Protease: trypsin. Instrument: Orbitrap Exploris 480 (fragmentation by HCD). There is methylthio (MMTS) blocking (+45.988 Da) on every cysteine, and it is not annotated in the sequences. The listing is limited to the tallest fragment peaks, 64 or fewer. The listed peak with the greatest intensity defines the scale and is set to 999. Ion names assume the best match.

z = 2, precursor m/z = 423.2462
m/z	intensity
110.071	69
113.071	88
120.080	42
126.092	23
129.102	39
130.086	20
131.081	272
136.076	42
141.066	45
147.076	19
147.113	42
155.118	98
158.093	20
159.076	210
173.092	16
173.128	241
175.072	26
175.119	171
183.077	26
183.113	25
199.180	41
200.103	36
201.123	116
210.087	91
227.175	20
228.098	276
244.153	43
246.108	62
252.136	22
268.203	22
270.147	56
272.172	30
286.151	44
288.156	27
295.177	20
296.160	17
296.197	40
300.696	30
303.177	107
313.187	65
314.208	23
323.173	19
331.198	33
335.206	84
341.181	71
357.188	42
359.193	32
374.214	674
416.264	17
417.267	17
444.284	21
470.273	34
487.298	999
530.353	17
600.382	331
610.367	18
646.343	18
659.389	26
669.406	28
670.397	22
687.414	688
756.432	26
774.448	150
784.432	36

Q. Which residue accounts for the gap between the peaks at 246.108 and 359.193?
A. The two peaks differ by 113.085; this matches leucine or isoleucine (L/I), residue mass 113.084.

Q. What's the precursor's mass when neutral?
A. 844.478 Da. Working: subtract the proton mass 1.00728 from the m/z, then multiply by 2.

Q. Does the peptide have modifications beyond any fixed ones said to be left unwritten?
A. The answer is no.

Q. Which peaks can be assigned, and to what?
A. 175.119: y1 +R; 303.177: y2 +Q; 374.214: y3 +A; 487.298: y4 +L; 244.153: y4 2+; 600.382: y5 +L; 300.696: y5 2+; 687.414: y6 +S; 774.448: y7 +S; 159.076: b2 +AS; 246.108: b3 +S; 359.193: b4 +L; 158.093: y1-NH3; 286.151: y2-NH3; 357.188: y3-NH3; 470.273: y4-NH3; 669.406: y6-H2O; 335.206: y6-H2O 2+; 756.432: y7-H2O; 141.066: b2-H2O; 228.098: b3-H2O; 341.181: b4-H2O; 131.081: a2; 331.198: a4; 147.076: int SS-CO; 173.128: int SL-CO; 175.072: int SS; 183.113: int SL-H2O; 199.180: int LL-CO; 200.103: int AQ; 201.123: int SL; 227.175: int LL; 270.147: int SSL-H2O; 288.156: int SSL; 296.197: int SLL-H2O; 313.187: int LAQ; 314.208: int SLL

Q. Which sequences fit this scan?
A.
1. ASSLLAQR (0.99)